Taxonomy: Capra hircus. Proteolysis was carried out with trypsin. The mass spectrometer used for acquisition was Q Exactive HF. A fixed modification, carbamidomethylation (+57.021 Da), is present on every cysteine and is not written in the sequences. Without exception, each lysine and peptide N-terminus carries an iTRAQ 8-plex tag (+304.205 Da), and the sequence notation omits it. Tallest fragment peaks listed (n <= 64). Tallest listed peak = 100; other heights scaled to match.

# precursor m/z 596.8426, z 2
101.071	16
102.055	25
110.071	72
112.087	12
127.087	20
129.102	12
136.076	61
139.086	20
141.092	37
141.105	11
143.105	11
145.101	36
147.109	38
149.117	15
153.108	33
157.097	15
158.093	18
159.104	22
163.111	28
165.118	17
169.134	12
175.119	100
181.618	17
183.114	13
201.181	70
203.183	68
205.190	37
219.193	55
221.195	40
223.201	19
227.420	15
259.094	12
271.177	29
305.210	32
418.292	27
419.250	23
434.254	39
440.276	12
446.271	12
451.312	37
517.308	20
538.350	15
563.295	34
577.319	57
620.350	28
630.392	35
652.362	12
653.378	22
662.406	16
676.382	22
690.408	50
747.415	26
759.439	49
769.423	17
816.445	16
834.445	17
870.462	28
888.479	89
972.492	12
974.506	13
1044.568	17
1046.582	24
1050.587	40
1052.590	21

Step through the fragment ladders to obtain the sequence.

Converting the precursor at m/z 596.8426 (2+) to neutral mass gives 1191.671 Da.

y ions read from the C-terminal end; the starting point is water plus a proton (19.018):
y1 175.119: +156.101 = R
y? 446.271: +271.152 = residues not identified by this step
y? 517.308: +71.037 = A
y? 630.392: +113.084 = L/I
y? 759.439: +129.047 = E
The gap from the last y ion to the whole peptide (MH+) is 433.24, which corresponds to E with the terminal +304.21

b series, N-terminal end first, starting from the mass of a proton (1.007):
b1 434.254: +433.247 = E with the terminal +304.21
b2 563.295: +129.041 = E
b3 676.382: +113.087 = L/I
b4 747.415: +71.033 = A
b5 834.445: +87.030 = S
Subtract the last b ion from the whole peptide (MH+, less water): 340.22 = residues not identified by this step

Joining the ladders at b 834.445 and y 175.119: 184.12 = a gap that may be A + L/I (this step gives no order)

Putting the steps together: EELAS[184.12]R. This is not a full sequence. Each L may be isoleucine.

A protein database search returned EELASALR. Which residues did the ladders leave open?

Gap 184.12 -> AL (184.121)
Its calculated mass is 1191.677 Da, and the precursor gives 1191.671.

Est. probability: 99%
Fragment ions: 102.06: immonium E, 112.09: immonium R-NH3, 158.09: y_1-NH3, 175.12: y_1, 271.18: y_2-NH3, 305.21: whole tag, 434.25: b_1, 446.27: y_4, 517.31: y_5, 563.30: b_2, 630.39: y_6, 676.38: b_3, 747.42: b_4, 759.44: y_7, 816.45: b_5-H2O, 834.45: b_5